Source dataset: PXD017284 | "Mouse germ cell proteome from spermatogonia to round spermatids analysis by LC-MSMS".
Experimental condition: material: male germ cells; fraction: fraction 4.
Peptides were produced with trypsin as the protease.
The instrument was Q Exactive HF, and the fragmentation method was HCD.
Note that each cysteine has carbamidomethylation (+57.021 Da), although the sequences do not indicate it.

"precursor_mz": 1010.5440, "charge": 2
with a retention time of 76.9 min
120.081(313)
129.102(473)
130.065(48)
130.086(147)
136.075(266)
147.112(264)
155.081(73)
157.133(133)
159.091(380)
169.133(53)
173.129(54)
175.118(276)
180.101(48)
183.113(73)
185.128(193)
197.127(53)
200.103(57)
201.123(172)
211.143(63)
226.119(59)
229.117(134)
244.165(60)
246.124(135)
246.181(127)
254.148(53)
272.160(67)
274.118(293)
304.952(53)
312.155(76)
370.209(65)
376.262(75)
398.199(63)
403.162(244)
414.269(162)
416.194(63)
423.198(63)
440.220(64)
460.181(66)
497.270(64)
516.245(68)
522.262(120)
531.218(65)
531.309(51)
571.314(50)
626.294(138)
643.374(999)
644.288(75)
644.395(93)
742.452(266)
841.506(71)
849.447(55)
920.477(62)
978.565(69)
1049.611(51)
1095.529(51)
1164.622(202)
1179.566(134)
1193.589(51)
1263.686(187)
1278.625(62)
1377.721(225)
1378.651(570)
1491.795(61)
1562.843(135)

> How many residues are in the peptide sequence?
Peptide length = 20 residues.

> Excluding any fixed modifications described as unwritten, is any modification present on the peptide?
Yes, it has deamidation on N9.

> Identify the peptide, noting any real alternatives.
1) IASWADIVN(+0.98)AHVVPGSGVVK: near certain, 99%

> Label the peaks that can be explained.
y7	643.374
y1-H2O	129.102
imm(W)	159.091
internal SW	274.118
y8	742.452
y1	147.112
b13	1377.721
y12	1164.622
b2	185.128
y13	1263.686
internal DI-CO	201.123
y1-NH3	130.086
b6-H2O	626.294
internal SW-CO	246.124
y16	1562.843
internal DI	229.117
b11	1179.566
a2	157.133
y2	246.181
b6	644.288
internal PG	155.081
y9	841.506
y10	978.565
b3	272.160
internal SWAD	460.181
internal PGSGVV	497.270
b4-H2O	440.220
internal VN(+0.98)AH	423.198
internal PGSGV	398.199
b12	1278.625
y15	1491.795
a3	244.165
internal VP-CO	169.133
internal VP	197.127
b3-H2O	254.148
y11	1049.611

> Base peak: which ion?
Peak m/z 643.374 -> y7: the last 7 residues (PGSGVVK), charge 1+.

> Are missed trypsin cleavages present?
No missed cleavages.

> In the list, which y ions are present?
y1, y2, y7, y8, y9, y10, y11, y12, y13, y15 and y16.

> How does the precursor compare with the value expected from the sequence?
We calculate m/z 1010.5467, so the error is -2.7 ppm.